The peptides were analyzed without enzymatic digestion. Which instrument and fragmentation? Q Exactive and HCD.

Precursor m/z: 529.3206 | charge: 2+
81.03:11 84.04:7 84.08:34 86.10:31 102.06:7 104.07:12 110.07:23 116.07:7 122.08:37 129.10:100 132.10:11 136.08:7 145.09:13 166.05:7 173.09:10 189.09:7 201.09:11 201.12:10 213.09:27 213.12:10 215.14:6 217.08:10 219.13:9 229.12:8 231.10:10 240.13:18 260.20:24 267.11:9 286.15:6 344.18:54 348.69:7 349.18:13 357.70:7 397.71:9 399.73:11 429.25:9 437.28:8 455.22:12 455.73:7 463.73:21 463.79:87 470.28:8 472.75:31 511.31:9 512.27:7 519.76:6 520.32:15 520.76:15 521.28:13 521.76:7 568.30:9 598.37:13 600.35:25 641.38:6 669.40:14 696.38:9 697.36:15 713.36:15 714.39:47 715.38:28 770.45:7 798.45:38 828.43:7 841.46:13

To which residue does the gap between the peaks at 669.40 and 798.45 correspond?
The match is glutamate (E): gap 129.05, residue mass 129.04.

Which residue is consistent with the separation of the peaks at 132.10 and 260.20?
Observed 128.10, residue mass 128.09, matched to lysine (K).

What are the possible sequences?
RELAKAEKL
Est. probability: 99%
Close rivals: none

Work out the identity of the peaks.
b7+	798.45
immonium K-NH3	84.08
immonium L/I	86.10
y2+	260.20
p-H2O++	520.32
b6+	669.40
b5+	598.37
b7++	399.73
y1+	132.10
b4+	470.28
a7+	770.45
immonium E	102.06
immonium E-H2O	84.04
b2+	286.15

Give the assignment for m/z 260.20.
The ion y2+ accounts for m/z 260.20: the last 2 residues (KL), charge 1+.

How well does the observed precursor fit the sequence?
A theoretical m/z of 529.3218 puts the error at -2.4 ppm.

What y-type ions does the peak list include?
y1 and y2.